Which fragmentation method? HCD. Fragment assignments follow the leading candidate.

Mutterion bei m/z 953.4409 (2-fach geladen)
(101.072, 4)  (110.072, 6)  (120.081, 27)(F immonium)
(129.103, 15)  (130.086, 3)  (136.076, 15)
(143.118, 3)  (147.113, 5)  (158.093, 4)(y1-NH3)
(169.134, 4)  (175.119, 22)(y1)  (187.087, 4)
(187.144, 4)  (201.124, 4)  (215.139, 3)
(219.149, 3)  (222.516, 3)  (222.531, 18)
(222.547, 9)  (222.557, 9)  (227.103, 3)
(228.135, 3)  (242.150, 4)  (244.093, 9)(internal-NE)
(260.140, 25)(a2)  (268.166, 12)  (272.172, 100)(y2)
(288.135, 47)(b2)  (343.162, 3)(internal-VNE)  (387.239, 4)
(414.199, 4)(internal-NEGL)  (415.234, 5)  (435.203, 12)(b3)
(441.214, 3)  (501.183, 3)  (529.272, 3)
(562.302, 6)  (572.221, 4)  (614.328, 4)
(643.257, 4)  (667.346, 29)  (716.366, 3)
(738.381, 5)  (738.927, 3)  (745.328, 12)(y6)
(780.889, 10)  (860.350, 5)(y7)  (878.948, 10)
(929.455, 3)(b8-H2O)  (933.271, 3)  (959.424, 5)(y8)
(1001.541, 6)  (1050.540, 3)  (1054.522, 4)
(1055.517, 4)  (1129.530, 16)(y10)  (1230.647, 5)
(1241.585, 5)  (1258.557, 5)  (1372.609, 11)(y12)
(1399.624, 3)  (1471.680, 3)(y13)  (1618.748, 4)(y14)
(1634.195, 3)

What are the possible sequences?
TWFVNEGLVDGWDDPR 0.99

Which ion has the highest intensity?
m/z 272.172 is identified as y2, representing the last 2 residues (PR), charge 1+.

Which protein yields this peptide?
Bifunctional glutamate/proline--tRNA ligase (EPRS1, P07814), residues 439 to 454.

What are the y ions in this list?
y1, y2, y6, y7, y8, y10, y12, y13 and y14.

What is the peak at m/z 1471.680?
m/z 1471.680 is labelled y13, which refers to the last 13 residues (VNEGLVDGWDDPR), charge 1+.